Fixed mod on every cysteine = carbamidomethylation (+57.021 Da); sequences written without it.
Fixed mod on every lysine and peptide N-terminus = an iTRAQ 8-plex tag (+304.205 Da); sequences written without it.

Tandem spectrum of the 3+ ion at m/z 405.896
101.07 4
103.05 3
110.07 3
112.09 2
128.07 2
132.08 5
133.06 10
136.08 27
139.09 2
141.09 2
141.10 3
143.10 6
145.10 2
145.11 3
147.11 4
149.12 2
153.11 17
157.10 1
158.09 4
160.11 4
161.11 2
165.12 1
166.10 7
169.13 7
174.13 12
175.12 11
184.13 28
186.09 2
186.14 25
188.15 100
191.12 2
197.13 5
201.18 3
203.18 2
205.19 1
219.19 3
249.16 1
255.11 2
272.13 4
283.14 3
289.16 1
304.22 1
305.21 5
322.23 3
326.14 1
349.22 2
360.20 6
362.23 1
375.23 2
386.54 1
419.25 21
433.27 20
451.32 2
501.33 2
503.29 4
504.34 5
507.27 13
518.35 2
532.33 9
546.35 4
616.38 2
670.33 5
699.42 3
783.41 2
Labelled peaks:
mz,ion
175.12,y1 +R
289.16,y2 +N
360.20,y3 +A
507.27,y4 +F
670.33,y5 +Y
783.41,y6 +L
433.27,b1 +Q
546.35,b2 +L
158.09,y1-NH3
272.13,y2-NH3
518.35,a2
101.07,imm Q
112.09,imm R-NH3
136.08,imm Y
Assignment: QLYFANR
Conf.: 99%
Modifications: only the fixed ones
Calculated mass: 1214.6715 Da
Matched intensity: 23%
Backbone bonds with an ion: 6 of 6
Observed mass: 1214.666 Da
Residues whose order the peaks leave open: none

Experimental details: Protease: trypsin. The data come from Q Exactive.